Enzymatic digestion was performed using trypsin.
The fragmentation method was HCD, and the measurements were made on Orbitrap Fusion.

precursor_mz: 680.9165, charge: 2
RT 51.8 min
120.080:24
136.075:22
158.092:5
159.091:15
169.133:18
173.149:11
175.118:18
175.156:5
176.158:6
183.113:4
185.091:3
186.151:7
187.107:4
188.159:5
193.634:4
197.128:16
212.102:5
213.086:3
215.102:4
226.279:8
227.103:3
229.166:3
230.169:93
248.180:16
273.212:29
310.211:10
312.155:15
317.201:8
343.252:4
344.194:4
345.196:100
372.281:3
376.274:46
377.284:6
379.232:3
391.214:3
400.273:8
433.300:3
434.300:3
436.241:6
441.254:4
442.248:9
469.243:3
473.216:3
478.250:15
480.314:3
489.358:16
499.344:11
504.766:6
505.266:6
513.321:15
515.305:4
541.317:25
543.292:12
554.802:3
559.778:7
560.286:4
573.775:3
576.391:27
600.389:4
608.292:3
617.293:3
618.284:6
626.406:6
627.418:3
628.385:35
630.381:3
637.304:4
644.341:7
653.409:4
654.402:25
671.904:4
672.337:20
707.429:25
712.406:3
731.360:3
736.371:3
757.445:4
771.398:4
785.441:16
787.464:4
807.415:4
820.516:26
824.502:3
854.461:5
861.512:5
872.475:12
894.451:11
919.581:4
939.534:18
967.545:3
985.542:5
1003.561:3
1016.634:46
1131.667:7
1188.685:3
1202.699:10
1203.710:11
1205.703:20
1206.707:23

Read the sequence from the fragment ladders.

In neutral form, the 2+ precursor at m/z 680.9165 has a mass of 1359.818 Da.

y ions, from the C-terminus, starting at water plus a proton (19.018):
y1 376.274: +357.256 = K(+229.16)
y2 489.358: +113.084 = L/I
y3 576.391: +87.033 = S
y4 707.429: +131.038 = M
y5 820.516: +113.087 = L/I
y6 919.581: +99.065 = V
y7 1016.634: +97.053 = P
Mass difference, last y ion to MH+: 344.19 = D with the terminal +229.16

b-ion series, N-terminus onward, starting at 1.007 (a proton):
b1 345.196: +344.189 = D with the terminal +229.16
b2 442.248: +97.052 = P
b3 541.317: +99.069 = V
b4 654.402: +113.085 = L/I
b5 785.441: +131.039 = M
b6 872.475: +87.034 = S
Remainder from the last b ion to MH+ minus water: 470.34 = a gap, perhaps K(+229.16) + L/I

The peptide that matches is (tmt)-DPVLMSLK(tmt), with a calculated mass of 1359.820 Da. The masses do not tell L from I, so that choice is not read from the ladders.

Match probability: 0.99
Explained peaks: 230.169: whole tag, 310.211: int PVL, 317.201: a1, 345.196: b1, 376.274: y1, 441.254: int PVLM, 442.248: b2, 489.358: y2, 513.321: a3, 541.317: b3, 576.391: y3, 626.406: a4, 654.402: b4, 671.904: precursor-H2O^2, 707.429: y4, 757.445: a5, 785.441: b5, 820.516: y5, 854.461: b6-H2O, 872.475: b6, 919.581: y6, 967.545: b7-H2O, 1016.634: y7